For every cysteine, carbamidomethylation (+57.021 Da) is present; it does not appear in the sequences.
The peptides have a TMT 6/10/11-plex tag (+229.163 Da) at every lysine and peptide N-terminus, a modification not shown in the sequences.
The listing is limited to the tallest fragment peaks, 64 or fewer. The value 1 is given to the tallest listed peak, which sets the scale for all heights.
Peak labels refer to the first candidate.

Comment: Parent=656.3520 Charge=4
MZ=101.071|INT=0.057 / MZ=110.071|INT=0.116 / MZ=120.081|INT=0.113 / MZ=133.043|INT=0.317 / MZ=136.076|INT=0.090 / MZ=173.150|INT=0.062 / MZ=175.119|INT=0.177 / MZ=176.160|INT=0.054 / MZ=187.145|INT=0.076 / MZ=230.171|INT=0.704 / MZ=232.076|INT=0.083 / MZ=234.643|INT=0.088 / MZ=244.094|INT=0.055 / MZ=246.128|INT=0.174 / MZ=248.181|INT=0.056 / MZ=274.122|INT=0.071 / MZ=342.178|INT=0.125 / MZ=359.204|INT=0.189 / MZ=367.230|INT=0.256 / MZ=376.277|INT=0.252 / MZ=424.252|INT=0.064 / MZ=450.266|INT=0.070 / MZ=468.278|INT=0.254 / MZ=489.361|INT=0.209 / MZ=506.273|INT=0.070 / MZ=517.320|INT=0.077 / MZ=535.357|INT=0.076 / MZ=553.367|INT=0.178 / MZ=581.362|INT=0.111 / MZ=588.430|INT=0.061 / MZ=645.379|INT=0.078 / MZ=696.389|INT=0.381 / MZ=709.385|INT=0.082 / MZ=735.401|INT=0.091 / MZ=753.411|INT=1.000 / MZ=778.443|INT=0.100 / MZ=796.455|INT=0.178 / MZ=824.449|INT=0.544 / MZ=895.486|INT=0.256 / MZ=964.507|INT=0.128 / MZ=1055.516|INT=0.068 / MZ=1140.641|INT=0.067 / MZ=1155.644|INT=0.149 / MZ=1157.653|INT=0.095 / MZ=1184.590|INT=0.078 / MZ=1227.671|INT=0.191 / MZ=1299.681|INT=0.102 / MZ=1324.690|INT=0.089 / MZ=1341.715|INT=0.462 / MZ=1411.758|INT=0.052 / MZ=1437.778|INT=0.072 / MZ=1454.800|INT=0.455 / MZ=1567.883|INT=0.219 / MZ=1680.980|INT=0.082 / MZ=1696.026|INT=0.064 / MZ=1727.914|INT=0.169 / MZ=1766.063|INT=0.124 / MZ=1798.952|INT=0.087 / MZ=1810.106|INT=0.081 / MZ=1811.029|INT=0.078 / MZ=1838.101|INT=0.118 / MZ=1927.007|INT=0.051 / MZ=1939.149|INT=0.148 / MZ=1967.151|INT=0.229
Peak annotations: {"110.071": "immonium H", "120.081": "immonium F", "133.043": "immonium C(cam)", "136.076": "immonium Y", "175.119": "y1", "230.171": "whole tag", "232.076": "internal-AC", "234.643": "b2^2", "244.094": "internal-DGA", "246.128": "internal-CL-28", "274.122": "internal-CL", "342.178": "y3-17", "359.204": "y3", "367.230": "b1", "450.266": "b2-18", "468.278": "b2", "506.273": "y4", "553.367": "a3", "581.362": "b3", "696.389": "b4", "735.401": "b5-18", "753.411": "b5", "796.455": "a6", "824.449": "b6", "895.486": "b7", "1055.516": "b8", "1140.641": "y7", "1227.671": "y8", "1324.690": "y9-17", "1341.715": "y9", "1437.778": "y10-17", "1454.800": "y10", "1567.883": "y11", "1727.914": "y12", "1798.952": "y13", "1927.007": "y15"}
Top hit: HTLDGAACLLNSNKYFPSR (99%)
Chemical formula: C110[13C]8H186N30[15N]2O33S | Calculated mass: 2621.3790 Da | Mass error: -0.0 ppm | Explained intensity: 73% | Source protein: MOB-like protein phocein (MOB4, Q9Y3A3) | Location: 127-145 | Organism: Homo sapiens | Precursor neutral mass: 2621.379 Da | Order not fixed by the main ion series: N13-Y15, P17-S18

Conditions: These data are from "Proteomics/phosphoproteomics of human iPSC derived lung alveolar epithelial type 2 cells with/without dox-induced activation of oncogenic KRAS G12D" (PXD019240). This sample is of Homo sapiens origin. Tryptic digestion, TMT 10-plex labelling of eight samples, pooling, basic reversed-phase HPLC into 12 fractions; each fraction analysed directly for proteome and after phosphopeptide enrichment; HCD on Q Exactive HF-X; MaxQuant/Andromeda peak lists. Conditions of this sample: strain: iPSC line with NKX2-1 GFP and SFTPC tdTomato reporters; material: iPSC-derived alveolar epithelial type 2 cells; genotype: doxycycline-inducible KRAS G12D in AAVS1; extract: whole proteome; tmt mix: doxycycline vs vehicle. Protease used: trypsin. Instrument used: Q Exactive HF-X. Note that fragments of known charge are reported as if singly charged.